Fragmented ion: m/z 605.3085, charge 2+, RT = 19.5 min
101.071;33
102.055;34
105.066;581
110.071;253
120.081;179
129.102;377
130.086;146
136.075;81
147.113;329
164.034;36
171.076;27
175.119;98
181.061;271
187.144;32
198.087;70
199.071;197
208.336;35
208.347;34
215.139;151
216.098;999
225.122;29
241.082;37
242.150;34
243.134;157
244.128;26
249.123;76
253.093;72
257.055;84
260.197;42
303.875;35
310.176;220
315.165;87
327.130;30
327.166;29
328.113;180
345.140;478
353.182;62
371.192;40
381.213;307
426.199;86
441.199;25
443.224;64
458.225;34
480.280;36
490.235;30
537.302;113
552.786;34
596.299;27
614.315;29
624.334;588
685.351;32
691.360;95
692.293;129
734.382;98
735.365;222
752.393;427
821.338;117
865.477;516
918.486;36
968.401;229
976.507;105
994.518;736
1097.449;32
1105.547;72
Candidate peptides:
#1 SQELQSGVAYK	near certain, 99%
Calculated mass: 1208.6037 Da
Mass error: -1.0 ppm
Matched intensity: 72%
Bond coverage: 9 of 10
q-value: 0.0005
Protein: Nebulin-related-anchoring protein (NRAP, Q86VF7)
Position in protein: 742-752
Residues whose order the peaks leave open: S1-Q2
Ion assignments: y1 147.113, y2 310.176, y3 381.213, y4 480.280, y5 537.302, y6 624.334, y7 752.393, y8 865.477, y9 994.518, b2 216.098, b3 345.140, b4 458.225, y1-H2O 129.102, y1-NH3 130.086, y7-H2O 734.382, y7-NH3 735.365, y9-H2O 976.507, y10-NH3 1105.547, y10-H2O++ 552.786, b2-H2O 198.087, b2-NH3 199.071, b3-H2O 327.130, b3-NH3 328.113, b4-NH3 441.199, precursor-H2O++ 596.299, internal EL-CO 215.139, internal EL-H2O 225.122, internal LQ 242.150, internal EL 243.134, internal SGV 244.128, internal SGVA 315.165, internal QEL-H2O 353.182, internal QEL 371.192, immonium Q 101.071, immonium E 102.055, immonium Y 136.075

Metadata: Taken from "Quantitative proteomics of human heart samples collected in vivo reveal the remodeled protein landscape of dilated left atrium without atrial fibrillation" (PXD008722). The sample was prepared from Homo sapiens. Conditions of this sample: material: right atrium biopsy; clinical group: mitral valve regurgitation; fraction: 7. The digest was prepared with trypsin. Acquired on Q Exactive with HCD.